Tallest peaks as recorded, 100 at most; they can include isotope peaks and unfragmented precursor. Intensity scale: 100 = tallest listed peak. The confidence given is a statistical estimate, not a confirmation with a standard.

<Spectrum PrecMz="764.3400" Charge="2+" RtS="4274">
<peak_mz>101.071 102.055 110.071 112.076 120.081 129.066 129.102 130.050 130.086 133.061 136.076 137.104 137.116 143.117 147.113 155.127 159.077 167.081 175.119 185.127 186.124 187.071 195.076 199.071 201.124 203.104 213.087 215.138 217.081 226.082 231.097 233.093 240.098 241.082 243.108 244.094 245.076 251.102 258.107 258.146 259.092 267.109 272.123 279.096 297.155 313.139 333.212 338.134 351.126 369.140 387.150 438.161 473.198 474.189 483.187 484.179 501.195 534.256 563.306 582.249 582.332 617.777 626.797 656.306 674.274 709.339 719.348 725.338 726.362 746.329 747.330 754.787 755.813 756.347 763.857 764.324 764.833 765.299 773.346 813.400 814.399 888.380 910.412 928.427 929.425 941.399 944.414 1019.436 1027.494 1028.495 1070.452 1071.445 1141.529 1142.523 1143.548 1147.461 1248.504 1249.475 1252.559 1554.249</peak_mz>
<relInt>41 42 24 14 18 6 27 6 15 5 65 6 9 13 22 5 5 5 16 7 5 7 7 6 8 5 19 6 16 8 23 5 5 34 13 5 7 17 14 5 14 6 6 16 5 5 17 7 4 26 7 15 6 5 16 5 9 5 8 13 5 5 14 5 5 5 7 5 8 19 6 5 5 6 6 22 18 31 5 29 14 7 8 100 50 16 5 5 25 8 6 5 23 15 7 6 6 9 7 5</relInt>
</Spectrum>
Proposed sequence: EEQNVDSYTESVK 0.99
Chemical formula: C63H98N16O28
Calculated monoisotopic mass: 1526.6736 Da
Error: -5.4 ppm
Source protein: Alpha-soluble NSF attachment protein (NAPA, P54920)
Order not shown by the fragments: T9-E10, S11-V12
Annotation: immonium Q = 101.071, a1 = 102.055, y1-H2O = 129.102, y1-NH3 = 130.086, immonium Y = 136.076, y1 = 147.113, ES-H2O internal = 199.071, ES internal = 217.081, a2 = 231.097, SY-H2O internal = 233.093, EQ-H2O internal = 240.098, b2-H2O = 241.082, QN internal = 243.108, SY internal = 251.102, EQ internal = 258.107, b2 = 259.092, y3 = 333.212, b3-H2O = 369.140, b3 = 387.150, a4 = 473.198, b4-H2O = 483.187, b4 = 501.195, y5 = 563.306, b5-H2O = 582.249, y11-NH3 2+ = 626.797, y6-NH3 = 709.339, y6 = 726.362, y7 = 813.400, y7 iso1 = 814.399, y8-H2O = 910.412, y8 = 928.427, y8 iso1 = 929.425, y9 = 1027.494, y9 iso1 = 1028.495, y10 = 1141.529, y10 iso1 = 1142.523, y11-NH3 = 1252.559

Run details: Biological source: Homo sapiens. Recorded for this sample: material: formalin-fixed paraffin-embedded tumor tissue; clinical group: diffuse large B-cell lymphoma; mixed: patient tumor and super-SILAC cell line standard; extract: tryptic peptides, strong anion exchange fractionation. Fragmentation used: HCD.